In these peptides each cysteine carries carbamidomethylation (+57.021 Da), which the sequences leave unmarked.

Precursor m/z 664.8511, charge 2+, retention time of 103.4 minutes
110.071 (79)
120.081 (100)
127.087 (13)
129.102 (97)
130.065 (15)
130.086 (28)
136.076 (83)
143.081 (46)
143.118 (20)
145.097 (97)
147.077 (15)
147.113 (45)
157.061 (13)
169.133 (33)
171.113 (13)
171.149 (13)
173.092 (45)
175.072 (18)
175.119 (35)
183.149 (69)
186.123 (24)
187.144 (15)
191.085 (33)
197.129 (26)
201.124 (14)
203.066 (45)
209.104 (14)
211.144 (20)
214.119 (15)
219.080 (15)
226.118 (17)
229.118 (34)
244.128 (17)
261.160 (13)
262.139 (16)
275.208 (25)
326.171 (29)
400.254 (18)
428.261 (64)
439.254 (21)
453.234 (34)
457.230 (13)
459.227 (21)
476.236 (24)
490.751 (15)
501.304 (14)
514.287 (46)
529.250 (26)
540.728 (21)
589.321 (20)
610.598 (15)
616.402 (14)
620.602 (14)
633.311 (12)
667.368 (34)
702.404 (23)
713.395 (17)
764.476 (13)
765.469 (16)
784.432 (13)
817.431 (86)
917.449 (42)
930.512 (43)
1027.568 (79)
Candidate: SDVPIDLLDVDK [0.99]
Chemical formula: C58H97N13O22
Calculated mass: 1327.6871 Da
Error: +0.4 ppm
Source protein: Bardet-Biedl syndrome 7 protein homolog (BBS7, F1MB52)
Protein positions: 411-422
Precursor neutral mass: 1327.688 Da
Specificity: one end was not made by the enzyme
Order not shown by the fragments: S1-D2, D9-V10
Interpreted peaks:
110.071 (79) (?)
120.081 (100) (?)
127.087 (13) (?)
129.102 (97) (y1-H2O)
130.065 (15) (?)
130.086 (28) (y1-NH3)
136.076 (83) (?)
143.081 (46) (?)
143.118 (20) (?)
145.097 (97) (?)
147.077 (15) (?)
147.113 (45) (y1)
157.061 (13) (?)
169.133 (33) (?)
171.113 (13) (?)
171.149 (13) (?)
173.092 (45) (?)
175.072 (18) (a2)
175.119 (35) (?)
183.149 (69) (?)
186.123 (24) (?)
187.144 (15) (?)
191.085 (33) (?)
197.129 (26) (?)
201.124 (14) (?)
203.066 (45) (b2)
209.104 (14) (?)
211.144 (20) (?)
214.119 (15) (?)
219.080 (15) (?)
226.118 (17) (?)
229.118 (34) (?)
244.128 (17) (y2-H2O)
261.160 (13) (?)
262.139 (16) (y2)
275.208 (25) (?)
326.171 (29) (internal PID)
400.254 (18) (?)
428.261 (64) (?)
439.254 (21) (internal PIDL)
453.234 (34) (?)
457.230 (13) (internal DLLD)
459.227 (21) (?)
476.236 (24) (y4)
490.751 (15) (?)
501.304 (14) (?)
514.287 (46) (y9²⁺)
529.250 (26) (?)
540.728 (21) (?)
589.321 (20) (y5)
610.598 (15) (?)
616.402 (14) (?)
620.602 (14) (?)
633.311 (12) (?)
667.368 (34) (internal PIDLLD)
702.404 (23) (y6)
713.395 (17) (?)
764.476 (13) (?)
765.469 (16) (?)
784.432 (13) (?)
817.431 (86) (y7)
917.449 (42) (?)
930.512 (43) (y8)
1027.568 (79) (y9)

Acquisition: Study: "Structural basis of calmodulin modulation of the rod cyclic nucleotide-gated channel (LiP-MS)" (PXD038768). The analysed material came from Bos taurus. Rod outer segments in LiP buffer, calmodulin titration, 5 min proteinase K or water, boiled, deoxycholate, TCEP/iodoacetamide, trypsin/Lys-C, C18 cleanup; Easy-nLC 1200 C18 120 min gradient, Orbitrap Exploris 480, 41-window DIA; pooled DDA for library. Sample conditions: material: rod outer segment membranes. Digestion enzyme: trypsin. Precursors were fragmented using HCD; instrument: Orbitrap Exploris 480.